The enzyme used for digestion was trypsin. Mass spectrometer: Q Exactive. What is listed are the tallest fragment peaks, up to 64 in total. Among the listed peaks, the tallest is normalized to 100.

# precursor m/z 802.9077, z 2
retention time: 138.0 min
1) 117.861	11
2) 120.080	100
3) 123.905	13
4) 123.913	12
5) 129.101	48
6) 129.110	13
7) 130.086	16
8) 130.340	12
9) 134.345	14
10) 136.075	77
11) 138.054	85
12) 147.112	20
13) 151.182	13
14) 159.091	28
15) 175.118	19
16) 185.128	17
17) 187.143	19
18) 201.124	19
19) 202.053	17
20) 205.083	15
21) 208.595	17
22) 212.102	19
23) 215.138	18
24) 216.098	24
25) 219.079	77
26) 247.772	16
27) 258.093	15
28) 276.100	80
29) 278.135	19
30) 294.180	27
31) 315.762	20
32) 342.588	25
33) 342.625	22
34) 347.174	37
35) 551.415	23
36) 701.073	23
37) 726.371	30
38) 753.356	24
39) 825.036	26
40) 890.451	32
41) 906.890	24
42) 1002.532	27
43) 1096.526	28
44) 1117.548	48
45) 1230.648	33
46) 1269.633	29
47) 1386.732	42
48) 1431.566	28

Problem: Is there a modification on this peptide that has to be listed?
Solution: Yes, it is modified: oxidation on M2.

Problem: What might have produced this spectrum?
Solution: AM(ox)GVLDIYGFEVFK, probability 99%

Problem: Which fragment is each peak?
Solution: Imm-F 120.080, y1-18 129.101, y1-17 130.086, Imm-Y 136.075, y1 147.112, b3-64 212.102, b2 219.079, b3-18 258.093, b3 276.100, y2 294.180, y6 726.371, y8 1002.532, y9 1117.548, y10 1230.648, y12 1386.732

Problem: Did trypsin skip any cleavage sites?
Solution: No, none.

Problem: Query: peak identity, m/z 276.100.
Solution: m/z 276.100, ion b3, the first 3 residues (AMG), charge 1+.

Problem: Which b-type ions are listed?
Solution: b2 and b3.

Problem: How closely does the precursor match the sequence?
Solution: The mass error is +3.3 ppm, as the calculated m/z is 802.9051.